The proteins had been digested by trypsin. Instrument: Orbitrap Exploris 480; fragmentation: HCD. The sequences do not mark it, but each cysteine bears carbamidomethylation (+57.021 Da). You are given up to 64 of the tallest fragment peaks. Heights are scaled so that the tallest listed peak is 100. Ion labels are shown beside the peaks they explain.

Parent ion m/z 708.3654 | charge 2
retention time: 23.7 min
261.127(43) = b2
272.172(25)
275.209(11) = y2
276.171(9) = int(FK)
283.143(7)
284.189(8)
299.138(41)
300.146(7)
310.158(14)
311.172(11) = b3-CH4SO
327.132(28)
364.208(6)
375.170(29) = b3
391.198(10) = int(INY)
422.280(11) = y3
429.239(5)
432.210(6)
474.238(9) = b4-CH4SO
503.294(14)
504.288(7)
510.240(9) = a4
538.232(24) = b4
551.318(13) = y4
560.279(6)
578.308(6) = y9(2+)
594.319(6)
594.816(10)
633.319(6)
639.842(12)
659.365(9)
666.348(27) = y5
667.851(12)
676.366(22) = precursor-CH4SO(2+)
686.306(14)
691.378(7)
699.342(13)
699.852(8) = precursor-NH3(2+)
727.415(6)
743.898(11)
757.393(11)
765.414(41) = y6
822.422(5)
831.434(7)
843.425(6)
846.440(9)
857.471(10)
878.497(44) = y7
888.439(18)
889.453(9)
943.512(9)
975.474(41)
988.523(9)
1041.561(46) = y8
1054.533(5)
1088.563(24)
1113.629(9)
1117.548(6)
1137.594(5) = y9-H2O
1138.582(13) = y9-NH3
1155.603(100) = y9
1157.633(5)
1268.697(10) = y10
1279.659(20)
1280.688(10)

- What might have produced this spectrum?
  #1 M[Oxidation]INYLVDEFKK - confident

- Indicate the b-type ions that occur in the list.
  b2, b3 and b4.